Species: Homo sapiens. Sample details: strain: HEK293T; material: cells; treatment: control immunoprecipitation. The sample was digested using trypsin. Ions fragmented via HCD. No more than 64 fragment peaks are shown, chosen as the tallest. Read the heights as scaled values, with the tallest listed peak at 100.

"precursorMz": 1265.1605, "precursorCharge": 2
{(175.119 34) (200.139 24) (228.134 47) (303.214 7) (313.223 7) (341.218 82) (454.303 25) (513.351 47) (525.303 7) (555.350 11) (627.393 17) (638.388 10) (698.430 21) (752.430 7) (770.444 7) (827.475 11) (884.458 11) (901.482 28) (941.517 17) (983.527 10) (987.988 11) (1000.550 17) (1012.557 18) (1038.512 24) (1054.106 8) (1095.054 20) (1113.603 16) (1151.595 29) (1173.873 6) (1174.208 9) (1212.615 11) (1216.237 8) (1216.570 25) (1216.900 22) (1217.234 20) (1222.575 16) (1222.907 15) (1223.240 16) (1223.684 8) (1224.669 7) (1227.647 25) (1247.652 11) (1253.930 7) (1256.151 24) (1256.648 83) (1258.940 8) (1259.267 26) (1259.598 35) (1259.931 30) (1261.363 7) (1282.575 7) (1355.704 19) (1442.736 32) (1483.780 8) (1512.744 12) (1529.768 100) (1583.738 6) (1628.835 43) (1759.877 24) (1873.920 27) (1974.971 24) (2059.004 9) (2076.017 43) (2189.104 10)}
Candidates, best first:
  NILITTNMVSSQNTANEANPLKR (very high, 99%)
Modified residues: none; Elemental formula: C105H181N33O37S; Calculated mass: 2528.3017 Da; Backbone bonds with an ion: 20 of 22; Source protein: Transcription initiation factor TFIID subunit 9B (TAF9B, Q9HBM6); Species: Homo sapiens; Precursor neutral mass: 2528.306 Da
Identified fragments: 175.12: y1, 303.21: y2, 513.35: y4, 627.39: y5, 698.43: y6, 827.48: y7, 941.52: y8, 1012.56: y9, 1113.60: y10, 1227.65: y11, 1355.70: y12, 1442.74: y13, 1529.77: y14, 1628.84: y15, 1759.88: y16, 1873.92: y17, 1974.97: y18, 987.99: y18^2, 2076.02: y19, 1038.51: y19^2, 2189.10: y20, 1095.05: y20^2, 1151.60: y21^2, 228.13: b2, 341.22: b3, 454.30: b4, 555.35: b5, 770.44: b7, 901.48: b8, 1000.55: b9, 1512.74: y14-NH3, 2059.00: y19-NH3, 638.39: b6-H2O, 752.43: b7-H2O, 884.46: b8-NH3, 983.53: b9-NH3, 200.14: a2, 313.22: a3, 1256.15: precursor-H2O^2, 1256.65: precursor-NH3^2